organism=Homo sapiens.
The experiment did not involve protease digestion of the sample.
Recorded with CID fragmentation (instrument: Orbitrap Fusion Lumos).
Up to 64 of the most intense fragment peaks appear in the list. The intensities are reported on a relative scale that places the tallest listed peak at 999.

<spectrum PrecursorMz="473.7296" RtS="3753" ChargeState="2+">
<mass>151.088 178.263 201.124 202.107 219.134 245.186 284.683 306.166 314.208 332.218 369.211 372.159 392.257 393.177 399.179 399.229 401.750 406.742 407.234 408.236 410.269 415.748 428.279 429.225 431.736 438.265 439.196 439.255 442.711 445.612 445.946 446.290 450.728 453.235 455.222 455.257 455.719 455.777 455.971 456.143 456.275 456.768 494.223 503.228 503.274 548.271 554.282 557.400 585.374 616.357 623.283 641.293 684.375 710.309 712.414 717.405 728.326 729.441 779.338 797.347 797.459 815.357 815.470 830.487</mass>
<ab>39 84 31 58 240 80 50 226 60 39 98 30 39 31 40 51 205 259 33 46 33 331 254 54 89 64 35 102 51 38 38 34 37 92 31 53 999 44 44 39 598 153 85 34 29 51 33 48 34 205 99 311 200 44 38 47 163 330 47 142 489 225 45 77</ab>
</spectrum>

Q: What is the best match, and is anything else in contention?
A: TQYTFSSI
How sure: secure, 99%

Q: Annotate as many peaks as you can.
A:
ion	m/z
y2-H2O	201.124
y2	219.134
y3	306.166
b3	393.177
y4	453.235
b4	494.223
y5	554.282
b5-H2O	623.283
b5	641.293
b6-H2O	710.309
b6	728.326
b7-H2O	797.347
b7	815.357

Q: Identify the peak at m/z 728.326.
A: The peak at m/z 728.326 is b6: the first 6 residues (TQYTFS), charge 1+.